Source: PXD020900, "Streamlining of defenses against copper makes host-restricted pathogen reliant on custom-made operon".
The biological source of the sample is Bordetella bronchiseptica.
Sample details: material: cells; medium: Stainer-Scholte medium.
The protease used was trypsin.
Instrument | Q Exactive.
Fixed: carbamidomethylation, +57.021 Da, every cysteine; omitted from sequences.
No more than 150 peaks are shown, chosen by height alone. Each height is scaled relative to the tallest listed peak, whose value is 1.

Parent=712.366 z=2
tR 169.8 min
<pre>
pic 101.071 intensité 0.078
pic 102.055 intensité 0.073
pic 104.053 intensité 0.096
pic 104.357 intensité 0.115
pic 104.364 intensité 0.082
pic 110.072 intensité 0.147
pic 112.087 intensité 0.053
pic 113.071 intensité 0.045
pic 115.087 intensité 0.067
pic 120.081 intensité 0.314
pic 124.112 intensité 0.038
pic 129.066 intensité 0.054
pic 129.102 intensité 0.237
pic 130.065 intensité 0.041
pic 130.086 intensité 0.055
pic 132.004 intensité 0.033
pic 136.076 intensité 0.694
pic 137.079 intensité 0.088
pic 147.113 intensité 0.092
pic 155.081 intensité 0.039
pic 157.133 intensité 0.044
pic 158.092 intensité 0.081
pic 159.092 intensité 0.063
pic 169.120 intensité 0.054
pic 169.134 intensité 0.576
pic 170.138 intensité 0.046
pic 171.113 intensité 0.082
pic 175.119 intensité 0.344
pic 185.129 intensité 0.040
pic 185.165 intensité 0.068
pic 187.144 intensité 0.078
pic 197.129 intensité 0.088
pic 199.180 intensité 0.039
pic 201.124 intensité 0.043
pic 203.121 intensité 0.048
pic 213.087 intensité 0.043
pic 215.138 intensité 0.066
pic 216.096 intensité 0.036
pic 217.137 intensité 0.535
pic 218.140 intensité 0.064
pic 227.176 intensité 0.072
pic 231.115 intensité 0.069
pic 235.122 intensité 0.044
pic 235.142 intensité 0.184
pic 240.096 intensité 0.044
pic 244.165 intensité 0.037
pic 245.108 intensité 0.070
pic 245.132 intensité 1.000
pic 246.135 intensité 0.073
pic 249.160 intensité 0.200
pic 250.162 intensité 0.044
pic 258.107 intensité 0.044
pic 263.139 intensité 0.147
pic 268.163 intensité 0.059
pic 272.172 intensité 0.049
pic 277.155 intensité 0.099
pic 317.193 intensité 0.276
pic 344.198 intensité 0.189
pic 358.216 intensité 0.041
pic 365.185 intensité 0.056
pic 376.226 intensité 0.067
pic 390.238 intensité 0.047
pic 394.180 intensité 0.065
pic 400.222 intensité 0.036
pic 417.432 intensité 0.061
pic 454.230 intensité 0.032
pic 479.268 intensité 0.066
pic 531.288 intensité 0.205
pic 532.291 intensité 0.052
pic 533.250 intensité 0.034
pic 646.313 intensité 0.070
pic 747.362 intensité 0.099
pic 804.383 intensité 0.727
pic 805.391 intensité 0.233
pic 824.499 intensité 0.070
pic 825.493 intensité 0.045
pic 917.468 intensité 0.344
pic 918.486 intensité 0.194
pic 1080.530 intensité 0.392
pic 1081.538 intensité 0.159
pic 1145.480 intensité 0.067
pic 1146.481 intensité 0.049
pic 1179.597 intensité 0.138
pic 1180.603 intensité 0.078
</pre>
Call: LMVYLGTDVDAAR
ID confidence: 99%
PTMs: none; Molecular formula: C62H102N16O20S; Explained intensity: 63%; Backbone bonds with an ion: 9 of 12; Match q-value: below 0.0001; Protein match: NlpB/DapX lipoprotein domain protein (L490_1485, A0ABR4RCK1); Residues: 232-244; Residues the ladder does not order: L1-M2, V9-D10
Ion assignments: 245.132 (b2), 804.383 (y8), 136.076 (imm Y), 217.137 (a2), 1080.530 (y10), 917.468 (y9), 175.119 (y1), 317.193 (y3), 805.391 (y8 iso1), 531.288 (y5), 249.160 (internal YL-CO), 344.198 (b3), 235.142 (internal VY-CO), 1081.538 (y10 iso1), 263.139 (internal VY), 1179.597 (y11), 277.155 (internal YL), 747.362 (y7), 104.053 (imm M), 137.079 (imm Y iso1), 171.113 (internal LG), 158.092 (y1-NH3), 1180.603 (y11 iso1), 246.135 (b2 iso1), 646.313 (y6), 231.115 (internal MV), 394.180 (y8-NH3++), 218.140 (a2 iso1), 112.087 (imm R-NH3), 532.291 (y5 iso1), 203.121 (internal MV-CO), 258.107 (internal DAA), 250.162 (internal YL-CO iso1)